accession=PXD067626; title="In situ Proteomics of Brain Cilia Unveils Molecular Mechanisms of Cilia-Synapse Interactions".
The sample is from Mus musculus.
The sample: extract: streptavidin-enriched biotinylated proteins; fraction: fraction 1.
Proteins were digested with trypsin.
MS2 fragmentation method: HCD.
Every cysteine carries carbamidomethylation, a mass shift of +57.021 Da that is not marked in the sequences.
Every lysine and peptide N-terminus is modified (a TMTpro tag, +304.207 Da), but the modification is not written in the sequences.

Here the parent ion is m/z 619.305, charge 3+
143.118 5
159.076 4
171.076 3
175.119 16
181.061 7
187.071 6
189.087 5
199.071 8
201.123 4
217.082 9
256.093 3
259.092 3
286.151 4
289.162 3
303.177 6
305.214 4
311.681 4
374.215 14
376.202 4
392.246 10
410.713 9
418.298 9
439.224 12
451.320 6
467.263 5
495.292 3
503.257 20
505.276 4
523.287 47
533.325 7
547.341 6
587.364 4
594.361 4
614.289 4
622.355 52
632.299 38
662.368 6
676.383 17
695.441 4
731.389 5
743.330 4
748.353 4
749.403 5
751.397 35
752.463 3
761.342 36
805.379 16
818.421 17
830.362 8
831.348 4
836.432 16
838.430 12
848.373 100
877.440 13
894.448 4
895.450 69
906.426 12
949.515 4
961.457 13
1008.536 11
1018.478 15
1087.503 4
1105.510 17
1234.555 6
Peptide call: SMVESGLSEEEAQR
Confidence: 0.99
Close rivals: none close
Mods: only the fixed ones
Monoisotopic mass: 1854.8954 Da
Share of listed intensity explained: 74%
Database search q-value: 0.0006
Taxon: Mus musculus
Measured neutral mass: 1854.893 Da
Specificity: one end was not made by the enzyme
Fragment assignments: y(7) = 848.373, b(6) = 895.450, b(3) = 622.355, b(2) = 523.287, y(5) = 632.299, y(6) = 761.342, b(4) = 751.397, y(4) = 503.257, y(10) = 1105.510, y(1) = 175.119, y(9) = 1018.478, y(3) = 374.215, b(6)-H2O = 877.440, y(8) = 961.457, b(5) = 838.430, b(7) = 1008.536, b(1) = 392.246, internal-ES = 217.082, y(7)-H2O = 830.362, internal-ES-H2O = 199.071, y(2) = 303.177, y(11) = 1234.555, internal-ES-CO = 189.087, y(6)-H2O = 743.330, a(3) = 594.361, b(2)-H2O = 505.276, y(10)-H2O = 1087.503, y(5)-H2O = 614.289, y(2)-NH3 = 286.151, internal-LS = 201.123, y(7)-NH3 = 831.348, cleaved tag = 305.214, a(2) = 495.292, internal-EE = 259.092